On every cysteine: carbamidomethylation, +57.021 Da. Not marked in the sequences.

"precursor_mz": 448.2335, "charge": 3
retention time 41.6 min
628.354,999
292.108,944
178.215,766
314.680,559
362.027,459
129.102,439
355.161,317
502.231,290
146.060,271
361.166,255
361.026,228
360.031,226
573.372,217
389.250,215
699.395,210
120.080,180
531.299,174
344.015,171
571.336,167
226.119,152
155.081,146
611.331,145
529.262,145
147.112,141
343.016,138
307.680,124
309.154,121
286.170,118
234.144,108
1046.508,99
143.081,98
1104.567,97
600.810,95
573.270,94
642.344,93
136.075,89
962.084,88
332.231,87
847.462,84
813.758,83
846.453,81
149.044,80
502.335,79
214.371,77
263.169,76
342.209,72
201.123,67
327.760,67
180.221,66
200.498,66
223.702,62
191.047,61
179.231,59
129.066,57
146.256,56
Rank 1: AAPGAEFAPNK[+114.0429]R
ID confidence: 90%
Chemical formula: C58H91N19O18; Calculated monoisotopic mass: 1341.6789 Da; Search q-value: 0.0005; From protein: Non-POU domain-containing octamer-binding protein (NONO, Q15233); Protein positions: 457-468; Observed mass: 1341.679 Da; Order taken from the database: P3-E6, N10-R12
Peak assignments:
531.299	y3
628.354	y4
314.680	y4++
699.395	y5
846.453	y6
600.810	y10++
143.081	b2
611.331	y4-NH3
226.119	internal-APG
355.161	internal-PGAE
502.231	internal-PGAEF
573.270	internal-PGAEFA
120.080	imm. F
847.462	y6 13C

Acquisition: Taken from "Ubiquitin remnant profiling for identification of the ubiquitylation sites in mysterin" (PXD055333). organism=Homo sapiens. Sample conditions: strain: HEK293T; material: cells; genotype: mysterin ATPase mutant (K2426A/K2775A) overexpression; extract: K-ε-GG ubiquitin remnant peptide enrichment. Enzyme used for proteolysis: trypsin. Instrument used: Orbitrap Fusion Lumos. Fragmentation used: HCD.